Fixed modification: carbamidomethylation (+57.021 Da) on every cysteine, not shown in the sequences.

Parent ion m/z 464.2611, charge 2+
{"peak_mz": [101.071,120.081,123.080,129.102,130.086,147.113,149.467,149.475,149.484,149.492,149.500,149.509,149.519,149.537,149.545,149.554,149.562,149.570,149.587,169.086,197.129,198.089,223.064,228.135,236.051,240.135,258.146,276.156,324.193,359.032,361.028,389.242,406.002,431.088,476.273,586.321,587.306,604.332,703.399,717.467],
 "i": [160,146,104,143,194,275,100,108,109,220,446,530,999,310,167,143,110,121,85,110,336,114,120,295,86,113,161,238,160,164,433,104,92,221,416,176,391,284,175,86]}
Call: (-17.03)-QIVQSIEK
ID confidence: high, 99%
Formula: C41H70N10O14 | From protein: Glideosome-associated connector (PBANKA_1137800, A0A509APX7) | Location: 2428-2435 | Species: Plasmodium berghei | Precursor neutral mass: 926.508 Da | Residues the ladder does not order: Q1-I2
Peak identities:
147.113 → y1
276.156 → y2
389.242 → y3
476.273 → y4
604.332 → y5
703.399 → y6
324.193 → b3
129.102 → y1-H2O
130.086 → y1-NH3
258.146 → y2-H2O
586.321 → y5-H2O
587.306 → y5-NH3
197.129 → a2
101.071 → imm. Q

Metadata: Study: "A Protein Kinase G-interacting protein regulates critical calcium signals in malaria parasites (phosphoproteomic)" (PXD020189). Biological source: Plasmodium berghei ANKA. Recorded for this sample: strain: ANKA. Protease for the digest: trypsin. MS instrument: Orbitrap Fusion Lumos.